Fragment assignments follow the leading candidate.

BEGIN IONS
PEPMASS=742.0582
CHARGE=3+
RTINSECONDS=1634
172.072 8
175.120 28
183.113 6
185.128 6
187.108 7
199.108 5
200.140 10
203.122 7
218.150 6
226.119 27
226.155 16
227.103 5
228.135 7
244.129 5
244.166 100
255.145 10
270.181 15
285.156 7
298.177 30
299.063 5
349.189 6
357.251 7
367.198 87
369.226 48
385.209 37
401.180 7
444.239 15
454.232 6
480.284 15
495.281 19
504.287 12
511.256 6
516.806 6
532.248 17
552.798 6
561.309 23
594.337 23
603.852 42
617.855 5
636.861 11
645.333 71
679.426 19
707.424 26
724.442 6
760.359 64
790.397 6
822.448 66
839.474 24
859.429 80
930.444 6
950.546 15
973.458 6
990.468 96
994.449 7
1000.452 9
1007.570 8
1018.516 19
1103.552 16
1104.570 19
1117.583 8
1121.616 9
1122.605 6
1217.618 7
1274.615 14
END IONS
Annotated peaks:
m/z 990.47: y8
m/z 859.43: y7
m/z 645.33: y5
m/z 822.45: b7
m/z 760.36: y6
m/z 369.23: b3
m/z 175.12: y1
m/z 226.12: internal-PQ
m/z 707.42: b6
m/z 594.34: b5
m/z 561.31: b10(2+)
m/z 679.43: a6
m/z 495.28: b9-H2O(2+)
m/z 1104.57: b10-NH3
m/z 532.25: y4
m/z 1103.55: y9
m/z 950.55: b8
m/z 1274.62: y11
m/z 504.29: b9(2+)
m/z 200.14: internal-NI-CO
m/z 1121.62: b10
m/z 172.07: internal-GN
m/z 1007.57: b9
m/z 401.18: y3-NH3
m/z 285.16: internal-GNI
m/z 228.14: internal-NI
m/z 552.80: b10-NH3(2+)
m/z 185.13: a2
m/z 454.23: internal-PQID
m/z 244.13: internal-DK
m/z 617.86: b11(2+)
Best match: (+27.99)-ALRPQIDKGNIMVDLNNER
ID confidence: 0.85
Formula: C93H158N30O31S; Calculated mass: 2223.1430 Da; Mass error: +4.4 ppm; Explained intensity: 58%; Backbone bonds with an ion: 13 of 18; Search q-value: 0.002

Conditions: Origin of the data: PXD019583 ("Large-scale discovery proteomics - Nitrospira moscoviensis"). The sample was taken from Nitrospira moscoviensis. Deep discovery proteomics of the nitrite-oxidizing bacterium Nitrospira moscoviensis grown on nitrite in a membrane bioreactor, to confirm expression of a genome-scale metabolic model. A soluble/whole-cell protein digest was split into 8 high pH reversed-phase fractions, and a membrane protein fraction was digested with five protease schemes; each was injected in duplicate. The peptides come from proteins digested with trypsin. Note that the instrument was Q Exactive.